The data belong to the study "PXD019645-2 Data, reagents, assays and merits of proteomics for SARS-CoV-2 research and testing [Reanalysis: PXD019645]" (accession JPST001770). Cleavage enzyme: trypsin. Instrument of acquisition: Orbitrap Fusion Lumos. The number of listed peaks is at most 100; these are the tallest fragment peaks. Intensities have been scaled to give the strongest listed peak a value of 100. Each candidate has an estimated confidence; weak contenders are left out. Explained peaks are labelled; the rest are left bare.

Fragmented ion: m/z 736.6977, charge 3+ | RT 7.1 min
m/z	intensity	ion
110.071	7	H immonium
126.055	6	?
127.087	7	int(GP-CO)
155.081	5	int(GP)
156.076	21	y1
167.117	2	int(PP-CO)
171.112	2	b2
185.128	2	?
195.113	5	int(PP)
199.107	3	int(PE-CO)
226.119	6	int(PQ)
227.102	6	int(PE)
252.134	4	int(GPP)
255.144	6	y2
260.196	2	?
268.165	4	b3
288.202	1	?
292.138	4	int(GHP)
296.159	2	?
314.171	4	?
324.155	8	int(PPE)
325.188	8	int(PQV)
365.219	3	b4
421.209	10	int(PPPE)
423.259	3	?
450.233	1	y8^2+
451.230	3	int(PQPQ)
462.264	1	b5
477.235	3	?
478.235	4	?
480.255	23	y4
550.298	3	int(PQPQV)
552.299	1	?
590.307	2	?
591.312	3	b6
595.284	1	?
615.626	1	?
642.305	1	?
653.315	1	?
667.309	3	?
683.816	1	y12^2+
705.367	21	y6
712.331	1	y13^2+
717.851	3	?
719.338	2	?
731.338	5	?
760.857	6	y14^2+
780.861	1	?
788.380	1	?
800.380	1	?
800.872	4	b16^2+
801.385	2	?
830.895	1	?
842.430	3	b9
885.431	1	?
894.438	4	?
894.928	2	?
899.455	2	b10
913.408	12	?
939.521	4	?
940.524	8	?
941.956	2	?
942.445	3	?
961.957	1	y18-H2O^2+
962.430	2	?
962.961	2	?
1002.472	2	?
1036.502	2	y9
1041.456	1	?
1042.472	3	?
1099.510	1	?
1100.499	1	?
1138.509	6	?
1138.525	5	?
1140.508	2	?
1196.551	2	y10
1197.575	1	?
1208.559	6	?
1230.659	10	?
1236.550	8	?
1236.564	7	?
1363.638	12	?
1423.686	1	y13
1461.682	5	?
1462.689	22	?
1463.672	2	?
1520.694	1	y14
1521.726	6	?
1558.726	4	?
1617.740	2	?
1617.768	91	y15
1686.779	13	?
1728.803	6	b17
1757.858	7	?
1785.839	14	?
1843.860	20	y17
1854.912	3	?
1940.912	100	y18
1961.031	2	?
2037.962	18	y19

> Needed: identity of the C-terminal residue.
Histidine, written H.

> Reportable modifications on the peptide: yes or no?
Yes, the peptide carries carbamidomethylation on C12.

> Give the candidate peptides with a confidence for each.
LGPPPEPPGGLC(cam)HGHPQPQVH
Reliability: 0.99